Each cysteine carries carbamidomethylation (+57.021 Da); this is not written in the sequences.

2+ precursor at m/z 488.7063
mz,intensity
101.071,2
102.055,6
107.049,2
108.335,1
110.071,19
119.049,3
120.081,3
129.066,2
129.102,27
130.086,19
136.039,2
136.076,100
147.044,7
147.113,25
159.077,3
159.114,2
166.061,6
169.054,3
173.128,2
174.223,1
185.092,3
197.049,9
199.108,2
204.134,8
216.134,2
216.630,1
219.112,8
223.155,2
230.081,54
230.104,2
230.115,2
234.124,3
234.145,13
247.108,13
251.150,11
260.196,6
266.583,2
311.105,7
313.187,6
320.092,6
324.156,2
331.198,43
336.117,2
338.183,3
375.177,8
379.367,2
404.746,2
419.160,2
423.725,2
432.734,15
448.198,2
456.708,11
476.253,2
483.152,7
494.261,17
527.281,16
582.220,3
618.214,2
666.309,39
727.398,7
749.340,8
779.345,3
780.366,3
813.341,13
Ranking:
#1 YM(ox)GDYPSK (confidence 0.99)
Calculated monoisotopic mass: 975.4008 Da; Cleavages seen: 6 of 7; Protein match: Unconventional myosin-VIIa (MYO7A, Q13402); Order not fixed by the main ion series: G3-D4
Labelled peaks: {"immonium Y": 136.076, "y3": 331.198, "y6": 666.309, "y1-H2O": 129.102, "y1": 147.113, "y1-NH3": 130.086, "y4": 494.261, "b2-CH4SO": 247.108, "y2": 234.145, "y7": 813.341, "precursor-CH4SO 2+": 456.708, "b2": 311.105, "b4": 483.152, "y3-H2O": 313.187, "internal M(ox)GD": 320.092, "b5-CH4SO": 582.220, "internal PS": 185.092, "internal GDY": 336.117, "y2-H2O": 216.134, "y4-H2O": 476.253}

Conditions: Organism(s): Homo sapiens. Enzyme used for proteolysis: trypsin. The method of fragmentation was HCD.